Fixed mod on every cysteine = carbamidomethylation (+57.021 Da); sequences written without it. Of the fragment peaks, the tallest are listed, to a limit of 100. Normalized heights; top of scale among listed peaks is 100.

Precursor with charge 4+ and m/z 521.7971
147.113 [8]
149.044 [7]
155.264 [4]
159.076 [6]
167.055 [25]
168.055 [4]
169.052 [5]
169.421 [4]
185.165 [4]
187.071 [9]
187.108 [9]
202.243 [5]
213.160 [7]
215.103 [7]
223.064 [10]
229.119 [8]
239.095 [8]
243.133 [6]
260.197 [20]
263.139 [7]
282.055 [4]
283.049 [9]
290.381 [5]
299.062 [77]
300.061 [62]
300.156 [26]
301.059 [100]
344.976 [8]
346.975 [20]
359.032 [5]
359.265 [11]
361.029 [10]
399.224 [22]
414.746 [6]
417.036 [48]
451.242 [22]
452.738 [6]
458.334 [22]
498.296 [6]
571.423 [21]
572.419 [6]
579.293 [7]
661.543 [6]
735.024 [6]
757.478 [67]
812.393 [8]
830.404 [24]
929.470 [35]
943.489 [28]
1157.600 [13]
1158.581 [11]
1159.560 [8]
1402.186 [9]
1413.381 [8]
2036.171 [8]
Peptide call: VDTGRVDSVLDAVGELVVLK - 0.99
PTMs: none; Precursor error: +3.3 ppm; Residues whose order the peaks leave open: V1-D2, T3-S8, L10-D11, A12-V13, G14-E15
Explained peaks: 147.11 is y1, 187.11 is a2, 215.10 is b2, 260.20 is y2, 300.16 is int. LDA, 359.27 is y3, 399.22 is int. VLDA, 458.33 is y4, 571.42 is y5, 579.29 is b11^2, 757.48 is y7, 812.39 is b8-H2O, 830.40 is b8, 929.47 is b9

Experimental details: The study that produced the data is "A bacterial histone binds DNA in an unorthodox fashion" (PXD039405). Sample details: organism: Bdellovibrio bacteriovorus; material: cells; extract: whole cell extract; method: Q Exactive, HCD, 120 min gradient. The peptides result from digestion with trypsin. Spectra were acquired by HCD fragmentation.